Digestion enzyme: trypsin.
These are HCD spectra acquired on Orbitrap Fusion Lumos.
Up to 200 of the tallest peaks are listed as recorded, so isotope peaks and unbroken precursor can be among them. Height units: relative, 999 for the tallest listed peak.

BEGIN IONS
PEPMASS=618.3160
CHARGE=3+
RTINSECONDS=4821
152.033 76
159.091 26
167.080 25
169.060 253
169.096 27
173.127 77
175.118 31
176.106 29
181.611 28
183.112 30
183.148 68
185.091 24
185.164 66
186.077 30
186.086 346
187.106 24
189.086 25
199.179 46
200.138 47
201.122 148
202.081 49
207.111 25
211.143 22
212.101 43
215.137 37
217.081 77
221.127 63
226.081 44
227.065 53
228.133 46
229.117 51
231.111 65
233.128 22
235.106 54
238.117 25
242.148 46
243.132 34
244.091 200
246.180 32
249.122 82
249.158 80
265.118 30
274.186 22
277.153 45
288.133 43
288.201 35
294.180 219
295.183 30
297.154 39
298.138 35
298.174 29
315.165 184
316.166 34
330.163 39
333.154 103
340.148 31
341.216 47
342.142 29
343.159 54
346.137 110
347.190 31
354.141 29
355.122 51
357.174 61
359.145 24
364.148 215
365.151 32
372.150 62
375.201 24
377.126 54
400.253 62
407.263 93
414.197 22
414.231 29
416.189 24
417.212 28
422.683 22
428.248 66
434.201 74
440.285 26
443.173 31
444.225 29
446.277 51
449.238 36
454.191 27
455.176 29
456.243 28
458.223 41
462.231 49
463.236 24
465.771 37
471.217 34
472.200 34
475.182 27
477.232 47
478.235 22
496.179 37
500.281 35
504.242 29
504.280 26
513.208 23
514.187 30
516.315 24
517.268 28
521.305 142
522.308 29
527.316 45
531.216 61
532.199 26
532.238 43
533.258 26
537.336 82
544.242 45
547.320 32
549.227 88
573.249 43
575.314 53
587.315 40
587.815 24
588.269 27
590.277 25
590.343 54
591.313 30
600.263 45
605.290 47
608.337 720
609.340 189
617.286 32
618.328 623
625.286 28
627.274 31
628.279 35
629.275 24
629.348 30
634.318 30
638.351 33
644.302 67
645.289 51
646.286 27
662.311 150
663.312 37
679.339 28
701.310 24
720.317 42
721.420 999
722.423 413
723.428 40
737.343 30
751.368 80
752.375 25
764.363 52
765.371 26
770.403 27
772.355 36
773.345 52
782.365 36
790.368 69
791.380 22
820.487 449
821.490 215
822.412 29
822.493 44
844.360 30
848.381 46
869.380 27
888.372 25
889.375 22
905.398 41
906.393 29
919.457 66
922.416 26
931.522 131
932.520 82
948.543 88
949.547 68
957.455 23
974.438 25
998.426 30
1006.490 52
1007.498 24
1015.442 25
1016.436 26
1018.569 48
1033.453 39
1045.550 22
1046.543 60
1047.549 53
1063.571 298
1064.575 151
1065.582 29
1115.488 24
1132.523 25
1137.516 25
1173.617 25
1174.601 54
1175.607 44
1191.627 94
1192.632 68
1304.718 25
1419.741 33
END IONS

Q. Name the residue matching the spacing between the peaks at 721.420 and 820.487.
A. A gap of 99.067 fits valine (V), residue mass 99.068.

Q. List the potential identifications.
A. GQFTDLQDQVISNLFK
Match confidence: 0.99
Runners-up: none close

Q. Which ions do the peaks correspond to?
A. 721.420 [y6]; 608.337 [y5]; 820.487 [y7]; 722.423 [y6 13C]; 186.086 [b2]; 1063.571 [y9]; 169.060 [b2-NH3]; 294.180 [y2]; 821.490 [y7 13C]; 364.148 [int. FTD]; 244.091 [int. QD]; 609.340 [y5 13C]; 315.165 [int. ISN]; 1064.575 [y9 13C]; 662.311 [b6]; 201.122 [int. IS]; 521.305 [y4]; 931.522 [y8-NH3]; 346.137 [int. FTD-H2O]; 333.154 [b3]; 1191.627 [y10]; 407.263 [y3]; 948.543 [y8]; 549.227 [b5]; 932.520 [y8-NH3 13C]; 249.122 [int. FT]; 173.127 [int. IS-CO]; 217.081 [int. TD]; 434.201 [b4]; 790.368 [b7]; 949.547 [y8 13C]; 1192.632 [y10 13C]; 644.302 [b6-H2O]; 428.248 [int. QVIS]; 231.111 [int. FT-H2O]; 221.127 [int. FT-CO]; 372.150 [int. QDQ]; 357.174 [int. DLQ]; 531.216 [b5-H2O]; 1046.543 [y9-NH3]; 343.159 [int. DQV]; 1174.601 [y10-NH3]; 1047.549 [y9-NH3 13C]; 773.345 [b7-NH3]; 645.289 [b6-NH3]; 229.117 [int. DL]; 462.231 [int. SNLF]; 202.081 [int. SN]; 341.216 [int. QVI]; 200.138 [int. QV-CO]; 477.232 [int. FTDL]; 242.148 [int. LQ]; 228.133 [int. QV]; 277.153 [y2-NH3]; 1175.607 [y10-NH3 13C]; 822.493 [y7 13C2]; 905.398 [b8]; 458.223 [int. TDLQ]; 587.315 [y10-H2O++]; 723.428 [y6 13C2]; 330.163 [int. TDL]; 1033.453 [b9]; 297.154 [int. ISN-H2O]; 663.312 [b6 13C]; 465.771 [y8-H2O++]; 772.355 [b7-H2O]; 316.166 [int. ISN 13C]; 472.200 [int. DLQD]; 471.217 [int. QDQV]; 1419.741 [y12]; 365.151 [int. FTD 13C]; 591.313 [y5-NH3]; 295.183 [y2 13C]; 634.318 [a6]; 183.112 [int. IS-H2O]; 522.308 [y4 13C]; 1065.582 [y9 13C2]; 414.231 [int. VISN]; 456.243 [int. DQVI]; 504.280 [y4-NH3]; 532.199 [b5-NH3]; 1015.442 [b9-H2O]; 1304.718 [y11]; 1173.617 [y10-H2O]; 1132.523 [b10]; 888.372 [b8-NH3]; 189.086 [int. TD-CO]; 375.201 [int. NLF]; 463.236 [int. SNLF 13C]; 587.815 [y10-H2O++ 13C]; 416.189 [b4-H2O]; 1115.488 [b10-NH3]; 478.235 [int. FTDL 13C]; 889.375 [b8-NH3 13C]

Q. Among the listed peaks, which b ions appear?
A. b2, b3, b4, b5, b6, b7, b8, b9 and b10.

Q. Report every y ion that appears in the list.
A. y2, y3, y4, y5, y6, y7, y8, y9, y10, y11 and y12.